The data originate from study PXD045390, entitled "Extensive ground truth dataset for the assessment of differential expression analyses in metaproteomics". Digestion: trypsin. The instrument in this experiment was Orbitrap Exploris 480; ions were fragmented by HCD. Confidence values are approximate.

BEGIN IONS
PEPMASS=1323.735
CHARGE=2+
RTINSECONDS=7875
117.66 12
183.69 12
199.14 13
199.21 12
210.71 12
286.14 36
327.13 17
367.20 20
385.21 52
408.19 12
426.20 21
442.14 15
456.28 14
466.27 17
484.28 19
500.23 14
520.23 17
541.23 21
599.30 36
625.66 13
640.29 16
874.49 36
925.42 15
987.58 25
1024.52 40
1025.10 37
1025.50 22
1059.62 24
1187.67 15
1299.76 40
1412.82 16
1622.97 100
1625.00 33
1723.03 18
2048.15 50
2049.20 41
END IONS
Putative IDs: {"EGVVVDPGGDVPLILQAITQNGLTIK": "fairly high, 90%"}
Molecular formula: C118H200N30O38 | Theoretical neutral mass: 2645.4640 Da | Share of listed intensity explained: 58% | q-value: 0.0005 | Stretches of unproven order: E1-V3, P7-D10, P12-L13, L15-A17, T19-K26
Fragment matches: y8 at 874.49, y9 at 987.58, y12 at 1299.76, y13 at 1412.82, y15 at 1622.97, y20 at 2048.15, b3 at 286.14, b4 at 385.21, b5 at 484.28, b6 at 599.30, b10 at 925.42, b4-H2O at 367.20, b5-H2O at 466.27, a5 at 456.28, internal-VV at 199.14, internal-DPGG at 327.13, internal-PGGDV at 426.20